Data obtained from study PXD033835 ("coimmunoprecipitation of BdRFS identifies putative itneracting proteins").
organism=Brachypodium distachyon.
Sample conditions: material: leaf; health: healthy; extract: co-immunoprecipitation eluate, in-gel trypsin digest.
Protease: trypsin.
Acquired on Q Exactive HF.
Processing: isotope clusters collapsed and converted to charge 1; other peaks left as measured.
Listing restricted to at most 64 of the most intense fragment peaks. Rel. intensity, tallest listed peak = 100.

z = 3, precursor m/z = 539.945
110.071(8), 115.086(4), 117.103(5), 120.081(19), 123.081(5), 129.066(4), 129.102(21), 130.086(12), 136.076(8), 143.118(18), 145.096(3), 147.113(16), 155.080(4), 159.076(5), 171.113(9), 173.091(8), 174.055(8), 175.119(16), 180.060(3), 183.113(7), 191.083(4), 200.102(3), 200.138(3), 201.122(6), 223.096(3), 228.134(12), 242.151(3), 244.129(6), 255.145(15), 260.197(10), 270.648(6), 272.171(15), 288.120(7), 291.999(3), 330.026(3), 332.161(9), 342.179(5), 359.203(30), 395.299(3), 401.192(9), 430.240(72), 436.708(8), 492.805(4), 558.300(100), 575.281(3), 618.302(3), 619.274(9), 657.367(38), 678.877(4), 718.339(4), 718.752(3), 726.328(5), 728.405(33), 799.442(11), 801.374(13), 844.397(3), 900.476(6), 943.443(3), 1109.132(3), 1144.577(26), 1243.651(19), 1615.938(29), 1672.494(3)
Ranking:
  LW[+31.9898]TGEVTAAVQASPR (high)
PTMs: dioxidation on W2; Formula: C70H112N20O24; Theoretical neutral mass: 1616.8158 Da; Bond coverage: 11 of 14; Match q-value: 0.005; Order taken from the database: L1-W2, T3-E5
Peak assignments:
110.071(8) (unassigned), 115.086(4) (unassigned), 117.103(5) (unassigned), 120.081(19) (unassigned), 123.081(5) (unassigned), 129.066(4) (unassigned), 129.102(21) (unassigned), 130.086(12) (unassigned), 136.076(8) (unassigned), 143.118(18) (int. AV-CO), 145.096(3) (int. TA-CO), 147.113(16) (unassigned), 155.080(4) (int. TA-H2O), 159.076(5) (int. TG), 171.113(9) (int. AV), 173.091(8) (int. TA), 174.055(8) (unassigned), 175.119(16) (y1), 180.060(3) (unassigned), 183.113(7) (int. VT-H2O), 191.083(4) (unassigned), 200.102(3) (int. QA), 200.138(3) (int. VQ-CO), 201.122(6) (int. VT), 223.096(3) (unassigned), 228.134(12) (int. VQ), 242.151(3) (int. AAV), 244.129(6) (int. TAA), 255.145(15) (y2-NH3), 260.197(10) (unassigned), 270.648(6) (y5-H2O++), 272.171(15) (y2), 288.120(7) (int. TGE), 291.999(3) (unassigned), 330.026(3) (unassigned), 332.161(9) (b2), 342.179(5) (y3-NH3), 359.203(30) (y3), 395.299(3) (unassigned), 401.192(9) (unassigned), 430.240(72) (y4), 436.708(8) (unassigned), 492.805(4) (unassigned), 558.300(100) (y5), 575.281(3) (unassigned), 618.302(3) (unassigned), 619.274(9) (b5), 657.367(38) (y6), 678.877(4) (unassigned), 718.339(4) (b6), 718.752(3) (unassigned), 726.328(5) (unassigned), 728.405(33) (y7), 799.442(11) (y8), 801.374(13) (b7-H2O), 844.397(3) (unassigned), 900.476(6) (unassigned), 943.443(3) (b9-H2O), 1109.132(3) (unassigned), 1144.577(26) (unassigned), 1243.651(19) (unassigned), 1615.938(29) (unassigned), 1672.494(3) (unassigned)